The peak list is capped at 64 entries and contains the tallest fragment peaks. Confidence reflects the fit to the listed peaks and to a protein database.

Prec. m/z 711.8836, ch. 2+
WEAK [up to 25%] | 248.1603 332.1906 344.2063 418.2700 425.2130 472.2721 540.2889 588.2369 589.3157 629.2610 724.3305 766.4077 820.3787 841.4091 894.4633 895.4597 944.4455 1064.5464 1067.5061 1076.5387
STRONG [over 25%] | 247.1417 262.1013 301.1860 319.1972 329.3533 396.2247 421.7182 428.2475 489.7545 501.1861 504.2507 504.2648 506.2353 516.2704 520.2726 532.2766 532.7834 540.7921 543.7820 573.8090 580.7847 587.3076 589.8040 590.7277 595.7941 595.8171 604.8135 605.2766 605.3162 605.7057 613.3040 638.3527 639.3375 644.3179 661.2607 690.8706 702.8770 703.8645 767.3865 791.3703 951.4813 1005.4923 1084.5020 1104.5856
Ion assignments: y2+ (248.1603) | y3-H2O+ (301.1860) | y3+ (319.1972) | y4+ (418.2700) | b8++ (421.7182) | internal IEKG (428.2475) | b4+ (472.2721) | y10++ (540.2889) | b10-H2O++ (543.7820) | y11-H2O++ (595.8171) | y11++ (604.8135) | y6+ (638.3527) | b6-H2O+ (639.3375) | precursor-H2O++ (702.8770) | y7+ (766.4077) | b7-H2O+ (767.3865) | y8+ (894.4633) | y8+ M+1 (895.4597) | y9+ (951.4813) | b9+ (1005.4923) | b10+ (1104.5856)
Match: TIEKGQQGYVATK
Reliability: 0.99
Molecular formula: C62H103N17O21
Calculated monoisotopic mass: 1421.7514 Da
Mass error: +0.8 ppm
Intensity explained: 34%
Bonds covered: 10 of 12
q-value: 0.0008
From protein: Seed biotin-containing protein SBP65 (LOC101504303, A0A1S2XET4)
Organism: Cicer arietinum
Neutral mass: 1421.753 Da
Termini: one end was not made by the enzyme

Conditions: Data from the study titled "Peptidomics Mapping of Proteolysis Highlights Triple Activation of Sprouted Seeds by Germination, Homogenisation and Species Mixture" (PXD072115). MS/MS acquired on timsTOF Pro.